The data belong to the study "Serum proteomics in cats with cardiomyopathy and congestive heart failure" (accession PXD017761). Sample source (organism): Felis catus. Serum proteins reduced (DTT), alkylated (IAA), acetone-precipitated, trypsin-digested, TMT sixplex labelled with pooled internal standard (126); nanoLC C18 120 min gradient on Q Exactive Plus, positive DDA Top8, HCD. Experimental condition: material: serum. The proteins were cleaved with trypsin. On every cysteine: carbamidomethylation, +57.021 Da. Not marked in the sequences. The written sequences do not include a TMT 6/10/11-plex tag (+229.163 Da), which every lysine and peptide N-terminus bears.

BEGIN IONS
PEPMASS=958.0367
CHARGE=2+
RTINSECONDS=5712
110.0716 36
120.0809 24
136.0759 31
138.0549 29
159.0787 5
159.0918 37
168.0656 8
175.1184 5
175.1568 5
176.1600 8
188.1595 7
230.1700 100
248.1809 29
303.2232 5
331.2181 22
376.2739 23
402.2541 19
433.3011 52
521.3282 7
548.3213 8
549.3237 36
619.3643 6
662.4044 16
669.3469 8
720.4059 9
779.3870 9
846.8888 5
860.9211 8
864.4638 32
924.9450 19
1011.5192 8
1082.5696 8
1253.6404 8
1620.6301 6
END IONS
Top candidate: TAFISDFAITADGK
Confidence: confident
Next best: none
Modifications: only the fixed ones; Monoisotopic mass: 1914.0504 Da; Precursor error: +4.4 ppm; Backbone bonds with an ion: 12 of 13; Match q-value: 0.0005; Observed mass: 1914.059 Da; Order not shown by the fragments: S5-D6
Identified fragments:
y(1): 376.2739
y(2): 433.3011
y(3): 548.3213
y(4): 619.3643
y(5): 720.4059
y(10): 1253.6404
b(1): 331.2181
b(2): 402.2541
b(3): 549.3237
b(4): 662.4044
b(6): 864.4638
b(7): 1011.5192
b(8): 1082.5696
a(1): 303.2232
a(3): 521.3282
immonium F: 120.0809
tag ion: 230.1700